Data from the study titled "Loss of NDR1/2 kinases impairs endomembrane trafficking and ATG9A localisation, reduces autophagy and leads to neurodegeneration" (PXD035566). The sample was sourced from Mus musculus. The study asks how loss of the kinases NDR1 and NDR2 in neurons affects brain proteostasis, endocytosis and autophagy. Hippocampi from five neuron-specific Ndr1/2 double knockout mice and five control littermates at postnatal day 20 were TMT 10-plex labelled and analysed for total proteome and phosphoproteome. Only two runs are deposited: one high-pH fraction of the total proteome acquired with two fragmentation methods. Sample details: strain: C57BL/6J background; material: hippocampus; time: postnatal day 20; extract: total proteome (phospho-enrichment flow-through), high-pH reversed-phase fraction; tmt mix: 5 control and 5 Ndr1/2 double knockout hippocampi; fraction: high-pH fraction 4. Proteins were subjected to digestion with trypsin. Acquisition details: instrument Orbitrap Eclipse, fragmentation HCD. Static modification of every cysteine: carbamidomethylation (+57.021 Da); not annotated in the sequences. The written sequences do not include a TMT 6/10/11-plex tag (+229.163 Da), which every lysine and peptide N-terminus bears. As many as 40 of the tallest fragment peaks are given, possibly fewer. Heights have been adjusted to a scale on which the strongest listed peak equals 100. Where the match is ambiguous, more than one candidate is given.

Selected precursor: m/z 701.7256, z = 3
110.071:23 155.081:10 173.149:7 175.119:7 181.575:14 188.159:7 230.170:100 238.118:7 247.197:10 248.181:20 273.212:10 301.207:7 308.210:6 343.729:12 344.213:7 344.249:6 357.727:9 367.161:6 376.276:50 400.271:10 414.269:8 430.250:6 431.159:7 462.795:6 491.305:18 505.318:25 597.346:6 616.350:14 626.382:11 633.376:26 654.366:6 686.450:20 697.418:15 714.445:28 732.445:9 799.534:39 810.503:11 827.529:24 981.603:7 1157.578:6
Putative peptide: RVASALPGM[Oxidation]ENVQEK (prob. 99%)
PTMs: oxidation on M9
Elemental formula: C84[13C]8H157N23[15N]2O28S
Protein match: Ras-related protein Rab-6B (Rab6b, P61294)
Protein positions: 169-183
Species: Mus musculus
Residues whose order the peaks leave open: R1-A5, M9-N11
Ion assignments: 376.276 [y(1) +K]; 505.318 [y(2) +E]; 633.376 [y(3) +Q]; 732.445 [y(4) +V]; 714.445 [b(5)]; 357.727 [b(5)(2+)]; 827.529 [b(6) +L]; 414.269 [b(6)(2+)]; 462.795 [b(7)(2+) +P]; 981.603 [b(8) +G]; 491.305 [b(8)(2+)]; 616.350 [y(3)-NH3]; 626.382 [b(4)-NH3]; 697.418 [b(5)-NH3]; 810.503 [b(6)-NH3]; 686.450 [a(5)]; 799.534 [a(6)]; 155.081 [internal-PG]; 431.159 [internal-PGM[Oxidation]E]; 230.170 [intact tag]